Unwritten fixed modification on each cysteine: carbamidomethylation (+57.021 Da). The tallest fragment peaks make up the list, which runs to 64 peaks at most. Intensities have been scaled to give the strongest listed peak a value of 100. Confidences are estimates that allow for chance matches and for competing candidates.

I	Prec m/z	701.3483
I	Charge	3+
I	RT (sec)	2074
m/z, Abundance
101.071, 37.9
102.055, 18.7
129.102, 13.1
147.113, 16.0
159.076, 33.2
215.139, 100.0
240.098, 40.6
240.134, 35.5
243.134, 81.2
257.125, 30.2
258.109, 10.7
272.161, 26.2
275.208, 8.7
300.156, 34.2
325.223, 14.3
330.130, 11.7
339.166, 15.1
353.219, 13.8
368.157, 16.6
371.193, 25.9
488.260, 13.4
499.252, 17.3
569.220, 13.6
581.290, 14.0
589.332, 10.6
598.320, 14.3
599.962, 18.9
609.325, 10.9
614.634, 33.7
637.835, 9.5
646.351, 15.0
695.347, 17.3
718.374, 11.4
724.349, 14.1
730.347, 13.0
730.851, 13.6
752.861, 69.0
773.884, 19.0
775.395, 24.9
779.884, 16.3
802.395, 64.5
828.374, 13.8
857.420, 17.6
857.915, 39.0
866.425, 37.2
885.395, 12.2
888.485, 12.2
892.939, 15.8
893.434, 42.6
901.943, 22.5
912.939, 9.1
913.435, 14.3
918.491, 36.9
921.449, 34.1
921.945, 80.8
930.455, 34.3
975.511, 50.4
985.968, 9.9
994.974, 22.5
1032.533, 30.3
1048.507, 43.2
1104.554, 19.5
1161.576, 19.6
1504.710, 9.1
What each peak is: 101.071 (Q immonium) | 102.055 (E immonium) | 215.139 (a2) | 243.134 (b2) | 371.193 (b3) | 488.260 (y8++) | 499.252 (b4) | 581.290 (b5-NH3) | 598.320 (b5) | 637.835 (y11++) | 695.347 (y12++) | 752.861 (y13++) | 775.395 (y6) | 802.395 (y14++) | 828.374 (b7) | 857.420 (y15-H2O++) | 857.915 (y15-NH3++) | 866.425 (y15++) | 888.485 (y7) | 912.939 (b16-H2O++) | 913.435 (b16-H2O++ isotope) | 921.449 (y16-H2O++) | 921.945 (b16++) | 930.455 (y16++) | 975.511 (y8) | 985.968 (b17++) | 994.974 (y17++) | 1032.533 (y9) | 1161.576 (y10) | 1504.710 (y13)
Suggested sequence: LEQQVDDLEGSLEQ(deam)EKKL
Posterior probability: 45%
Other possibilities: LEQQVDDLEGSLEQ(deam)EKKI (prob. 45%)
I/L variants: identical fragment masses.
Observed mass: 2101.023 Da

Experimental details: The specimen is from Homo sapiens. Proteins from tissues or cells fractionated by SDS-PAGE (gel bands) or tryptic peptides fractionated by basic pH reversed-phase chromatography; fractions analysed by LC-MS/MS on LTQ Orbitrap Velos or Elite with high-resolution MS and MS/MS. Sample details: clinical group: histologically normal; time: adult; material: heart; extract: SDS-PAGE gel protein fractionation; method: gel fractionation, LTQ Orbitrap Velos; fraction: 03. The technique used to fragment the peptides was HCD.